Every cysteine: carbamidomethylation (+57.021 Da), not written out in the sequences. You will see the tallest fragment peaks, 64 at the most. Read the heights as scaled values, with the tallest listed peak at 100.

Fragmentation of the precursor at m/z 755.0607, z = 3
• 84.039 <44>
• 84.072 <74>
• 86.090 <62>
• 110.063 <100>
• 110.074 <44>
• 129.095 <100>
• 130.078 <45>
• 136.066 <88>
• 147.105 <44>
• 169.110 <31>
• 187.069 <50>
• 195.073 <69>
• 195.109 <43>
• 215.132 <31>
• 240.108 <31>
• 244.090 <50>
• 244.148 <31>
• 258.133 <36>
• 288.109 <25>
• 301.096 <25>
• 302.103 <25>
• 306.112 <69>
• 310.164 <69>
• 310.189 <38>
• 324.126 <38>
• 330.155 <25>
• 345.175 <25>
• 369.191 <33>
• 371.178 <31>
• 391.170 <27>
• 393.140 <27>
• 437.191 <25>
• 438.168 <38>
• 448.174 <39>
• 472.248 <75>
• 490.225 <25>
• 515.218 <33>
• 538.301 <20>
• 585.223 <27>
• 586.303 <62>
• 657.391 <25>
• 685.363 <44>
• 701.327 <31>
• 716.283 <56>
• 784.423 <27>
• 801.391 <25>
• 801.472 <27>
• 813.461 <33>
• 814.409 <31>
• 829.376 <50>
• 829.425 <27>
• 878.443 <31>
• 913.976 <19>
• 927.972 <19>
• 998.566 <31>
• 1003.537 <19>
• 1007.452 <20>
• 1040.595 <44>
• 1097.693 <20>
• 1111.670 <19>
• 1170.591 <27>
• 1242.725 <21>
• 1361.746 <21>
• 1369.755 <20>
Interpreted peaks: 110.074 [H immonium] | 324.126 [b3] | 369.191 [y6 2+] | 438.168 [b4] | 538.301 [y9-H2O 2+] | 716.283 [b6] | 829.376 [b7] | 878.443 [b15 2+] | 927.972 [b16 2+]
Peptide: HGENFMILLDSRLDNVVYK (confidence 0.90)
Modifications: none; Molecular formula: C101H159N27O30S; Calculated monoisotopic mass: 2262.1467 Da; Error: +6.0 ppm; Backbone bonds with an ion: 7 of 18; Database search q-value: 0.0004; Source protein: Small ribosomal subunit protein uS4 (rpsD, P21466); Location: 82-100; Organism: Bacillus subtilis; Observed mass: 2262.160 Da; Order taken from the database: H1-E3, F5-M6, L8-L13, D14-N15, V17-K19

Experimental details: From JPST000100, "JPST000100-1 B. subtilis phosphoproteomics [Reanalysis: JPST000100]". Sample origin: Bacillus subtilis. Sample details: extract: phosphopeptide enrichment. The protease used was trypsin. The peptides were measured on TripleTOF 5600.